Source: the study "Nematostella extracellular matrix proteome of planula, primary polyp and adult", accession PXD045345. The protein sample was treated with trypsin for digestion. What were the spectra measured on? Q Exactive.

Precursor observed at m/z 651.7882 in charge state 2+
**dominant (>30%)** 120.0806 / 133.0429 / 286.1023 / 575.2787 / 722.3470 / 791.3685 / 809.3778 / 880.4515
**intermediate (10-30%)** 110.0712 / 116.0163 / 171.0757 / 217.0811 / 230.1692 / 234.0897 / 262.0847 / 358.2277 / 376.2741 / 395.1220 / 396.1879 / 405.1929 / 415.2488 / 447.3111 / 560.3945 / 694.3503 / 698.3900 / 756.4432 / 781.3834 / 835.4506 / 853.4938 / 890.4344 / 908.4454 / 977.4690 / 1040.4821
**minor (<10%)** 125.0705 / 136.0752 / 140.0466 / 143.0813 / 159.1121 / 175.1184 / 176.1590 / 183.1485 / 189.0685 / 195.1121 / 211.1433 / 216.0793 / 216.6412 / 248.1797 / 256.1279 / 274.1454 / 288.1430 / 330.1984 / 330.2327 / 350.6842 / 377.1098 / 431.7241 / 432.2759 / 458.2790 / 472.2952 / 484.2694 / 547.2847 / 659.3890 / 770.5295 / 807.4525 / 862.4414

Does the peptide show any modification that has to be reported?
Yes; a TMT 6/10/11-plex tag on the N-terminus, carbamidomethylation on C3 and carbamidomethylation on C7.

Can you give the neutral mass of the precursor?
In daltons, 1301.562, from (m/z − 1.00728) × 2.

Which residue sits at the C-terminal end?
D = aspartate.

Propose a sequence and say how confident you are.
(tmt)-QGC(cam)FSVC(cam)TD (almost certain)

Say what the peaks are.
y3 395.12 | b1 358.23 | b2 415.25 | b3 575.28 | b4 722.35 | b5 809.38 | b6 908.45 | y2-H2O 217.08 | y3-H2O 377.11 | b5-H2O 791.37 | b6-H2O 890.43 | a1 330.23 | a3 547.28 | a4 694.35 | a5 781.38 | a6 880.45 | Imm-F 120.08 | Imm-C(cam) 133.04 | intact tag 230.17

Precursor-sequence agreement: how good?
m/z calculated: 651.7864. Resulting error: +2.7 ppm.

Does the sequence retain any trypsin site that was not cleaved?
The peptide contains none.

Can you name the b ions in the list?
b1, b2, b3, b4, b5 and b6.